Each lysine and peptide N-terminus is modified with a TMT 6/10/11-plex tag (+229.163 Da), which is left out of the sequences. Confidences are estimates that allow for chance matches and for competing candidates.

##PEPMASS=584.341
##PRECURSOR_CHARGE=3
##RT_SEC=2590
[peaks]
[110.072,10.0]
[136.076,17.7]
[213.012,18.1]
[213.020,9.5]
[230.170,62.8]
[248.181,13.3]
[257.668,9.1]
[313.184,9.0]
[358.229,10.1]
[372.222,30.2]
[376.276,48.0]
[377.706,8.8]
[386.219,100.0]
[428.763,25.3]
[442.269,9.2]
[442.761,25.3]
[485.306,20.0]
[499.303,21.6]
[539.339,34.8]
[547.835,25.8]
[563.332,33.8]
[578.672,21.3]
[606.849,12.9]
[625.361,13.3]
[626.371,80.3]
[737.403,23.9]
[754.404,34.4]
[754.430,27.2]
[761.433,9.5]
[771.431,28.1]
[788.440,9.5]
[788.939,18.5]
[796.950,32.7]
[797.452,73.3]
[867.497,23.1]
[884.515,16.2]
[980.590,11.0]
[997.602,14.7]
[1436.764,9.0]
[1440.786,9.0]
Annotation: Y immonium 136.076 | tag ion 230.170 | b2++ 257.668 | b3-NH3++ 313.184 | b1 358.229 | y1 376.276 | b4++ 386.219 | IIQS internal 442.269 | b5++ 442.761 | b6++ 499.303 | y2 539.339 | b7++ 563.332 | precursor-NH3+++ 578.672 | b8++ 606.849 | b3-NH3 625.361 | y3 626.371 | y4-NH3 737.403 | b4-NH3 754.404 | y4 754.430 | b4 771.431 | b5 884.515 | y6 980.590 | b6 997.602
Peptide call: QRQEIIQSYK
Conf.: 99%
Next best: nothing close
Mods: only the fixed ones | Calculated mass: 1750.0143 Da | Intensity explained: 66% | Cleavages seen: 8 of 9 | From protein: Annexin (ANXA6, F6W787) | Residues: 54-63 | Stretches of unproven order: Q3-E4

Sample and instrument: The sample was taken from Equus caballus. Conditions of this sample: strain: Warmblood; material: gluteus medius muscle; mixed groups: myofibrillar myopathy and control horses in one TMT10 set; extract: RIPA buffer protein extract, tryptic peptides. Digest: trypsin. Instrument = Q Exactive HF.